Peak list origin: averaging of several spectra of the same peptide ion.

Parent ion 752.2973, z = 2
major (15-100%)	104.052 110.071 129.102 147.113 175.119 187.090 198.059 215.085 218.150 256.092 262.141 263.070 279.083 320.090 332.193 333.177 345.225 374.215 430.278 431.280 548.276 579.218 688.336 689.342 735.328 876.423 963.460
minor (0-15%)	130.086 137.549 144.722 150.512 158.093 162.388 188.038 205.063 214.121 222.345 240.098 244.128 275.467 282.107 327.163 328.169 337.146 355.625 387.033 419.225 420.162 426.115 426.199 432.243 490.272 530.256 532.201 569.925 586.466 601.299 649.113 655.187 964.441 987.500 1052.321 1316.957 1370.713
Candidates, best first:
- M(ox)MM(ox)DSSNQQSNAK (confidence 0.55)
- MM(ox)M(ox)DSSNQQSNAK (confidence 0.40)
Positional isomers that this scan does not fully resolve.
Protein match: Methyl-accepting chemotaxis protein II (tar, P07017); Protein positions: 74-86; Protein's organism: Escherichia coli
Matched peaks for the leading candidate: 104.052 (immonium M), 129.102 (y1-H2O), 130.086 (y1-NH3), 147.113 (y1), 215.085 (b2-CH4SO), 218.150 (y2), 279.083 (b2), 332.193 (y3), 419.225 (y4), 426.115 (b3), 530.256 (y5-NH3), 876.423 (y8)

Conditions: The sample was obtained from Escherichia coli. Spectra were acquired by HCD fragmentation.